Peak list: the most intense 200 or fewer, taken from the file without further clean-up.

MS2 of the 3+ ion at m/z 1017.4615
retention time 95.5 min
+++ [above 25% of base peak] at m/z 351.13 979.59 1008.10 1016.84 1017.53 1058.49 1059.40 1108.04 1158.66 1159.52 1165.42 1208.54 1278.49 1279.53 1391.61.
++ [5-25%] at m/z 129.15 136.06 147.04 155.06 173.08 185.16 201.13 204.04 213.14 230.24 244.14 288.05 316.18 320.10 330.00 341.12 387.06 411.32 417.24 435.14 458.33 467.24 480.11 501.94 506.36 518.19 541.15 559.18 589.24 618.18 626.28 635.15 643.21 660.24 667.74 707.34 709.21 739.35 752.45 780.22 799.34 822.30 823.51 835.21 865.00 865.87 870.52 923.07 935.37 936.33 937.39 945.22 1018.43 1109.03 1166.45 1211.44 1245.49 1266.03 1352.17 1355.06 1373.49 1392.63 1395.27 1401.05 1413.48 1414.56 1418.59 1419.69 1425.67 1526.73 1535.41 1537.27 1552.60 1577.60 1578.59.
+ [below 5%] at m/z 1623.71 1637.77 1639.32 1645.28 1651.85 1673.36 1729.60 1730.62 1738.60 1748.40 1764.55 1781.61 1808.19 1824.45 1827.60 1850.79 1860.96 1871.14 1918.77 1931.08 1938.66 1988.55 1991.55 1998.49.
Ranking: {"EAFGDDVTVTGIDAMNPSTREDFTEFGK as its M+1 isotope": "more likely than not"}
Peak annotations: 1058.49 = y19 2+ | 1158.66 = y21 2+ | 1008.10 = y18 2+ | 1108.04 = y20 2+ | 979.59 = y17 2+ | 351.13 = y3 | 1208.54 = y22 2+ | 1391.61 = b14 | 201.13 = b2 | 707.34 = y12 2+ | 1414.56 = b26-H2O 2+ | 923.07 = y16 2+ | 129.15 = y1-H2O | 1413.48 = y12 | 147.04 = y1 | 1266.03 = y23 2+ | 387.06 = b4-H2O | 173.08 = a2 | 320.10 = a3 | 835.21 = b8 | 204.04 = y2 | 1392.63 = b14 iso1 | 739.35 = y20 3+ | 635.15 = b6 | 480.11 = y4 | 1729.60 = y15 | 1730.62 = y15 iso1

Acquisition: The sample originates from Xenopus laevis. Recorded for this sample: material: egg extract; extract: biotinylated H3.3 N-terminal tail peptide pull-down, streptavidin beads. Digestion protease: trypsin. Setup: Orbitrap Fusion, HCD. Fragments were measured at unit resolution, so match them within 0.5 m/z.